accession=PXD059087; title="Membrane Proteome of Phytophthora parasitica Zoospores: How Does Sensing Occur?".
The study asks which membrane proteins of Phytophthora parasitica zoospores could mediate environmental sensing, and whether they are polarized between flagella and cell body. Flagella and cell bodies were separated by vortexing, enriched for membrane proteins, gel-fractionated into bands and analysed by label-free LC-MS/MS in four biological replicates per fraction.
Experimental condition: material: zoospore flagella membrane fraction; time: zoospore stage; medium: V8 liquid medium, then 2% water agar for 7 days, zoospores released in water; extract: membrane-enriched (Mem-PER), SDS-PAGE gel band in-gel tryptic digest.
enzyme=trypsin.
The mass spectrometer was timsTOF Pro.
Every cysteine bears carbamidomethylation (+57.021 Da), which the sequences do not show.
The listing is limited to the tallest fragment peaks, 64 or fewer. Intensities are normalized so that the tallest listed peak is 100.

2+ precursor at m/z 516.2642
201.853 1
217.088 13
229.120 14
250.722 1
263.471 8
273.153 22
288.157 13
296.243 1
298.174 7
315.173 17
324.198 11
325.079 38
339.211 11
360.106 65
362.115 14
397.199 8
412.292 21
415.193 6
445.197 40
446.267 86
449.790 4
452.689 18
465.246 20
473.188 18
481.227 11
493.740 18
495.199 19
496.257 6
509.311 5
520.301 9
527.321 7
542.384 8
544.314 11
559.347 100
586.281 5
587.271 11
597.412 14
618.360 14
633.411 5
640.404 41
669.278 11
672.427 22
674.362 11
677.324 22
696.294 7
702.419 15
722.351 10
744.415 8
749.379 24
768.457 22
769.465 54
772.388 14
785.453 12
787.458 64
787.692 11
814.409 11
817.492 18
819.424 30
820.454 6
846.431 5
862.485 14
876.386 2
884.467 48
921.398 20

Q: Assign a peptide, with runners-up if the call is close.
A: DEDILGKLE
Certainty: probable, 90%

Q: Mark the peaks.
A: b3 at 360.106, internal ILGK at 412.292, a4 at 445.197, y4 at 446.267, b4 at 473.188, y5 at 559.347, b5 at 586.281, y6 at 672.427, y7 at 787.458, b8 at 884.467

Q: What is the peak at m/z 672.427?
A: m/z 672.427 corresponds to y6, i.e. the last 6 residues (ILGKLE), charge 1+.

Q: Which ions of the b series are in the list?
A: b3, b4, b5 and b8.

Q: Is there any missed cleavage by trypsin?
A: 1 in total, after K7.